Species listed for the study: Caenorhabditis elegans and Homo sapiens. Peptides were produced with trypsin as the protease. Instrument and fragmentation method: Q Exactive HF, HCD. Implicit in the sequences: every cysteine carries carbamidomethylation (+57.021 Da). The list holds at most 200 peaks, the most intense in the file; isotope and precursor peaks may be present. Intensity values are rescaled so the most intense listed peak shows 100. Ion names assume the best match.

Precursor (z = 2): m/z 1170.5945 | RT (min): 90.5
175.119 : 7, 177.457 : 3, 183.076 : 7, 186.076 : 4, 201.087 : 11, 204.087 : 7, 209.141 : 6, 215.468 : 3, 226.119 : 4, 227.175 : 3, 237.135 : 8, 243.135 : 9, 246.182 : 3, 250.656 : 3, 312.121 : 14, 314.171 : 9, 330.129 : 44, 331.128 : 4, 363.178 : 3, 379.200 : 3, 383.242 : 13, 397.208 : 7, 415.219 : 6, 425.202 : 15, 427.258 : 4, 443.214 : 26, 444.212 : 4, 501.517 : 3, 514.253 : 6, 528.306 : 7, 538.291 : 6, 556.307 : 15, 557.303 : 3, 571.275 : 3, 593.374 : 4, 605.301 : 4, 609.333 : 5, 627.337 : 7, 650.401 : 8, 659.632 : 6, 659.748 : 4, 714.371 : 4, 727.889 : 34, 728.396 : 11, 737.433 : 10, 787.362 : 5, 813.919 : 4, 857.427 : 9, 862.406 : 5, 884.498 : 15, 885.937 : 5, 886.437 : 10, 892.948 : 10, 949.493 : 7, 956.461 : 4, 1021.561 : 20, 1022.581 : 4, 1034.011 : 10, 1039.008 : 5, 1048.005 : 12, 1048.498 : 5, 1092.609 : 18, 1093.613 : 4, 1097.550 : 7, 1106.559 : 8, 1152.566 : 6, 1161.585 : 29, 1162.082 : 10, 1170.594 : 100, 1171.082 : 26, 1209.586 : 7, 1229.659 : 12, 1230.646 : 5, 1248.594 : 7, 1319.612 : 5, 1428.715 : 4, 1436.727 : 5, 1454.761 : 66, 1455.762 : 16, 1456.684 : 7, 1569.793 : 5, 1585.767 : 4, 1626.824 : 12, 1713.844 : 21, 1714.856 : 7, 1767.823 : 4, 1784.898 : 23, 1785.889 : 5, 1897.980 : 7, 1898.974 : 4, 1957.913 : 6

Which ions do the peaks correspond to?
b2-H2O = 183.076, b2 = 201.087, int. HV-CO = 209.141, int. PQ = 226.119, int. LL = 227.175, int. HV = 237.135, int. EL = 243.135, y2 = 246.182, b3-H2O = 312.121, int. AEL = 314.171, b3 = 330.129, int. ASGD = 331.128, int. PQH = 363.178, y3 = 383.242, a4 = 415.219, b4-H2O = 425.202, int. AELL = 427.258, b4 = 443.214, a5 = 528.306, b5-H2O = 538.291, b5 = 556.307, int. PQHAH = 571.275, y5 = 593.374, b6-H2O = 609.333, b6 = 627.337, y6 = 650.401, b7 = 714.371, y13^2 = 727.889, y13^2 isotope = 728.396, y7 = 737.433, y15^2 = 813.919, y16^2 = 857.427, y8 = 884.498, y17^2 = 892.948, y18^2 = 949.493, y9 = 1021.561, b20-H2O^2 = 1039.008, b20^2 = 1048.005, b20^2 isotope = 1048.498, y10 = 1092.609, y10 isotope = 1093.613, b21^2 = 1097.550, parent-H2O^2 = 1161.585, parent-H2O^2 isotope = 1162.082, parent^2 = 1170.594, y11 = 1229.659, b12 = 1248.594, b13 = 1319.612, y13 = 1454.761, y13 isotope = 1455.762, b14 = 1456.684, y14 = 1569.793, b15-H2O = 1585.767, y15 = 1626.824, y16 = 1713.844, y16 isotope = 1714.856, y17 = 1784.898, y17 isotope = 1785.889, y18 = 1897.980, y18 isotope = 1898.974, b19 = 1957.913

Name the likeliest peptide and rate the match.
EAELLASGDPQHAHFSGPLHVK 99%

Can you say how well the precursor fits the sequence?
Calculation gives m/z 1170.5902, hence an error of +3.7 ppm.

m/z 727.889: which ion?
mz=727.889; ion=y13^2; description=the last 13 residues (PQHAHFSGPLHVK), charge 2+

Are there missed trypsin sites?
The peptide contains none.